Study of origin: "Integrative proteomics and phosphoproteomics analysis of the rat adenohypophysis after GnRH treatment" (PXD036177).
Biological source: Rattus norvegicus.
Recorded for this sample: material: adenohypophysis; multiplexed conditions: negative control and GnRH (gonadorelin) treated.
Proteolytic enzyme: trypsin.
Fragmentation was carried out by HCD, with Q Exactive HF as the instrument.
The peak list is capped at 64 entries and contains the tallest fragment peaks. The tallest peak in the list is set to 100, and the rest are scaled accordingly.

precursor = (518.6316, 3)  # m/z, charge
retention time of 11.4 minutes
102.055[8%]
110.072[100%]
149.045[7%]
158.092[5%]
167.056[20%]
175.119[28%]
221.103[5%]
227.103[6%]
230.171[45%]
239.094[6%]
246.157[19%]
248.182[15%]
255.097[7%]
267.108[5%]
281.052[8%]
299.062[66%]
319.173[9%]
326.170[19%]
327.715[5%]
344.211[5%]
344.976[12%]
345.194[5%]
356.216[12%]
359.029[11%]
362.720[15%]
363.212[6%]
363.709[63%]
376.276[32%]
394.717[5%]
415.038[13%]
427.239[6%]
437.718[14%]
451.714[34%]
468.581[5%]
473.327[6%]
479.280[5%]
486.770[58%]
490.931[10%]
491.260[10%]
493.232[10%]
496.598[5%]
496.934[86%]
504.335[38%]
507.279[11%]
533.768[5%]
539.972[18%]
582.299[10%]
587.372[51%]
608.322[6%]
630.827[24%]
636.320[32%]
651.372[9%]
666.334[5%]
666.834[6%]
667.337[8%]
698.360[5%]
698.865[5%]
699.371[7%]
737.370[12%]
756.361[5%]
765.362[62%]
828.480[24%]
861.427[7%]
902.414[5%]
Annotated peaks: whole tag = 230.171 | b4++ = 363.709 | y1 = 376.276 | y2 = 473.327 | y6 = 828.480
Match: (tmt)-QRPDPNSGPK(tmt)
Est. probability: 0.85
Formula: C61[13C]8H114N18[15N]2O20
Monoisotopic mass: 1552.8727 Da
Error: +0.2 ppm
Bonds covered: 3 of 9
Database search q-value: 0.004
Protein's organism: Rattus norvegicus
Residues whose order the peaks leave open: Q1-D4, P5-G8